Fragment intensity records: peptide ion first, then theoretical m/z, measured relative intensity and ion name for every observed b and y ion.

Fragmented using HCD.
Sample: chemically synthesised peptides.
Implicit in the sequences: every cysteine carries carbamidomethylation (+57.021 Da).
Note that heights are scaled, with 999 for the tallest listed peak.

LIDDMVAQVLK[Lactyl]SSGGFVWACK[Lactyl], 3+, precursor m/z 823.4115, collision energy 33
110.071 154 y1 2+
227.175 647 b2
342.202 295 b3
457.229 655 b4
588.270 366 b5
687.338 655 b6
758.375 441 b7
886.434 895 b8
985.502 999 b9
996.461 138 y8
1098.586 177 b10

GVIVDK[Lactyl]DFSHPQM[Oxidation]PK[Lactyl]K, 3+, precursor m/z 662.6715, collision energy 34
147.113 323 y1
157.097 380 b2
270.181 670 b3
347.229 151 y2
369.250 78 b4
408.718 54 y6 2+
444.282 682 y3
477.247 67 y7 2+
520.763 56 y8 2+
591.317 134 y4
594.298 203 y9 2+
651.811 244 y10 2+
719.376 56 y5
751.869 378 y11 2+
809.383 999 y12 2+
816.428 812 y6
858.917 643 y13 2+
915.459 211 y14 2+
953.487 154 y7
1040.519 181 y8
1187.588 62 y9
1302.615 114 y10

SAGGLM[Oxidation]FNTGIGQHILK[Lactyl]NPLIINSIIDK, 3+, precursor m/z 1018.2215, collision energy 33
147.113 184 y1
159.076 165 b2
216.098 128 b3
262.140 334 y2
273.119 428 b4
375.224 388 y3
386.203 266 b5
488.308 153 y4
533.239 98 b6
563.348 71 y10 2+
575.340 229 y5
620.369 79 y11 2+
680.307 47 b7
689.383 488 y6
694.325 51 b14 2+
794.350 34 b8
802.467 650 y7
902.041 85 y15 2+
915.551 345 y8
964.488 48 b18 2+
994.581 55 y17 2+
1028.635 90 y9
1079.633 106 y19 2+
1125.688 999 y10
1130.157 93 y20 2+
1182.641 76 b22 2+
1187.179 111 y21 2+
1239.731 490 y11
1260.713 179 y22 2+
1334.231 57 y23 2+
1439.847 291 y12
1552.931 307 y13
1666.015 120 y14
1803.074 63 y15

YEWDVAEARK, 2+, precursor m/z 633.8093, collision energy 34
147.113 210 y1
293.113 466 b2
303.214 22 y2
337.203 18 y6 2+
374.251 222 y3
394.717 38 y7 2+
479.193 28 b3
487.756 171 y8 2+
503.294 150 y4
552.278 42 y9 2+
574.331 664 y5
594.219 110 b4
673.399 599 y6
788.426 694 y7
974.505 999 y8
1103.548 139 y9

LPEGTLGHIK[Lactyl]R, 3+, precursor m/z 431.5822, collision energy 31
175.119 999 y1
211.144 191 b2
313.193 257 y4 2+
341.703 324 y5 2+
375.235 657 y2
398.245 191 y6 2+
448.769 75 y7 2+
459.756 18 b9 2+
477.280 821 y8 2+
488.319 309 y3
541.801 650 y9 2+
559.814 27 b10 2+
590.328 944 y10 2+
611.340 56 b6
625.378 67 y4
682.399 498 y5
795.484 97 y6
896.531 31 y7
953.553 214 y8
1082.595 54 y9

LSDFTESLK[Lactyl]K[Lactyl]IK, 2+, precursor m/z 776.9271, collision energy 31
147.113 999 y1
201.123 821 b2
260.197 455 y2
316.150 862 b3
460.313 508 y3
463.219 517 b4
545.821 21 y8 2+
547.274 12 b9 2+
660.429 270 y4
693.309 35 b6
720.385 83 y11 2+
773.513 186 y5
780.341 47 b7
860.545 766 y6
989.588 579 y7
1090.635 921 y8
1237.704 312 y9
1352.731 180 y10
1439.763 54 y11

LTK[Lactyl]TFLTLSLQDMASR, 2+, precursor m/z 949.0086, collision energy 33
175.119 96 y1
215.139 51 b2
262.151 57 y2
333.188 82 y3
415.255 107 b3
464.229 360 y4
516.303 92 b4
579.255 113 y5
663.371 58 b5
707.314 196 y6
776.455 33 b6
820.398 223 y7
907.430 736 y8
1020.514 520 y9
1121.562 999 y10
1234.646 674 y11
1381.714 481 y12
1482.762 460 y13
1682.878 44 y14

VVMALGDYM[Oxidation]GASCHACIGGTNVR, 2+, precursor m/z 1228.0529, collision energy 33
175.119 250 y1
199.144 253 b2
330.185 518 b3
401.222 416 b4
603.321 999 y6
1211.543 293 b12

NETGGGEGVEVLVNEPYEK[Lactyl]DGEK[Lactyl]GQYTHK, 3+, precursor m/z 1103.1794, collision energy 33
147.113 78 y1
244.093 999 b2
284.172 211 y2
345.140 251 b3
385.219 151 y3
548.283 166 y4
717.847 106 y11 2+
733.363 471 y6
912.426 871 y14 2+
930.380 172 b10
933.479 352 y7
1033.969 157 y16 2+
1119.543 793 y9
1234.570 476 y10
1254.100 129 y20 2+
1434.686 270 y11
1563.729 154 y12
1823.845 458 y14